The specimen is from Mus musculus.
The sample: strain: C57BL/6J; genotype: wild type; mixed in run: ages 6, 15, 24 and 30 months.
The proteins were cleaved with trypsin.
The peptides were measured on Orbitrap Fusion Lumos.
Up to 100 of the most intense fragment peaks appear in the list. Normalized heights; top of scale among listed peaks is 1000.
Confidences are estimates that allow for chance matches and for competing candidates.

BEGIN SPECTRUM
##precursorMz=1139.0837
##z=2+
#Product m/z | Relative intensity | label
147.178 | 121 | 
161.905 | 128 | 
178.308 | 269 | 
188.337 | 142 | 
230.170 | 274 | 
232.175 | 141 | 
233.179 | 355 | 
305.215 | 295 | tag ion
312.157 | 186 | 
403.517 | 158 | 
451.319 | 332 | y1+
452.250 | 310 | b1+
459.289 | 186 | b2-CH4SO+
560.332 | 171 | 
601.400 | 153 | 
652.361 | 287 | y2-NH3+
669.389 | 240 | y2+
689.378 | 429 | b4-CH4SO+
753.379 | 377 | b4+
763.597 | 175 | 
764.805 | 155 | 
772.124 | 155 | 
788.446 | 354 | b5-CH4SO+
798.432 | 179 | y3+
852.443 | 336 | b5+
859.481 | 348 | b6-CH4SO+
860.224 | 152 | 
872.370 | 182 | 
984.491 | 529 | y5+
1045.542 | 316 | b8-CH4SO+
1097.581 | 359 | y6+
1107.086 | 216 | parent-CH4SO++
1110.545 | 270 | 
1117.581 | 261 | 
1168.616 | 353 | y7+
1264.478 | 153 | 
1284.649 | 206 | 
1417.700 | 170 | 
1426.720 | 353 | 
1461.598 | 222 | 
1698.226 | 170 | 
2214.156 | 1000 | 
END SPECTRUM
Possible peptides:
1. [+304.2071]-M[+15.9949]ATEVAADALGEEW[+31.9898]K[+304.2071] (high, 90%)
Modified residues: a TMTpro tag on the N-terminus, oxidation on M1, dioxidation on W14 and a TMTpro tag on K15; Chemical formula: C86[13C]14H159N19[15N]4O34S; Monoisotopic mass: 2276.1492 Da; Explained intensity: 49%; Backbone bonds with an ion: 9 of 14; Protein: Small ribosomal subunit protein eS6 (Rps6, P62754); Residues: 32-46; Protein's organism: Mus musculus; Measured neutral mass: 2276.153 Da; Order not shown by the fragments: A2-E4, A6-D8, G11-E12